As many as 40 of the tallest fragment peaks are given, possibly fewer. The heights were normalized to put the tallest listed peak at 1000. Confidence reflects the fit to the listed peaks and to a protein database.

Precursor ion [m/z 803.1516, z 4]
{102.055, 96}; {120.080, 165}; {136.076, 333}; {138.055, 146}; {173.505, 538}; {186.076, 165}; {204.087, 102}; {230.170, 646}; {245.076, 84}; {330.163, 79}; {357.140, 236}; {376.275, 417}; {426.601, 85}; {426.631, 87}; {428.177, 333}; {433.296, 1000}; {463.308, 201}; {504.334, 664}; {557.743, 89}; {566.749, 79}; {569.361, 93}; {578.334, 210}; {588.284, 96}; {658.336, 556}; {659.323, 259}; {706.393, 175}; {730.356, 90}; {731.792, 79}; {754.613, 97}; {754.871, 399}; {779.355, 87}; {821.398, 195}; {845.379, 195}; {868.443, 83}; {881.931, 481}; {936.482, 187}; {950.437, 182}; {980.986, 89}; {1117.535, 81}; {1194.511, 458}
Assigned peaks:
* 376.275 = y1 +K[TMT6plex]
* 433.296 = y2 +G
* 504.334 = y3 +A
* 658.336 = b4
* 821.398 = b5 +Y
* 950.437 = b6 +E
* 1194.511 = b8 +ED
* 881.931 = b11++ +PNK[TMT6plex]
* 980.986 = b13++ +PT
* 1117.535 = b15++ +SW
* 245.076 = internal ED
* 569.361 = internal PNK[TMT6plex]
* 102.055 = E immonium
* 136.076 = Y immonium
* 230.170 = cleaved tag
Call: [TMT6plex]-EANNYEEDPNK[TMT6plex]PTSWTENQAGK[TMT6plex]
Est. probability: 90%
Other possibilities: n/a
Modified residues: a TMT 6/10/11-plex tag on the N-terminus, a TMT 6/10/11-plex tag on K11 and a TMT 6/10/11-plex tag on K22; Molecular formula: C130[13C]12H216N33[15N]3O48; Calculated monoisotopic mass: 3208.5881 Da; Error: -3.4 ppm; Intensity explained: 56%; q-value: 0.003; Protein's organism: Homo sapiens; Observed mass: 3208.577 Da

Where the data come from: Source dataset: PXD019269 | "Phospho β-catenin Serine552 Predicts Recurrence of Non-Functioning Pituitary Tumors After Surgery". The specimen is from Homo sapiens. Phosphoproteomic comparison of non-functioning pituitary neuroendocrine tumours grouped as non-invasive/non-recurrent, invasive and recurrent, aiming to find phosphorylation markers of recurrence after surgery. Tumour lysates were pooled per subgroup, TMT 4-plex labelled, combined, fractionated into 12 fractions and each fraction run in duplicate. SDS lysis of frozen tumour tissue, pooling per subgroup, trypsin digestion, TMT 4-plex labelling, basic pH RP fractionation into 12 fractions, TiO2 phosphopeptide enrichment; nanoLC-MS/MS on Orbitrap Fusion/Velos, HCD, data-dependent. The sample: material: pituitary tumour tissue; clinical group: non-functioning pituitary tumour; extract: TiO2 phosphopeptide enrichment; tmt channels: non-invasive/non-recurrent (126), invasive (127, 129), recurrent (130); fraction: bRPLC fraction 11. Proteins were digested with trypsin. Precursor fragmentation: HCD.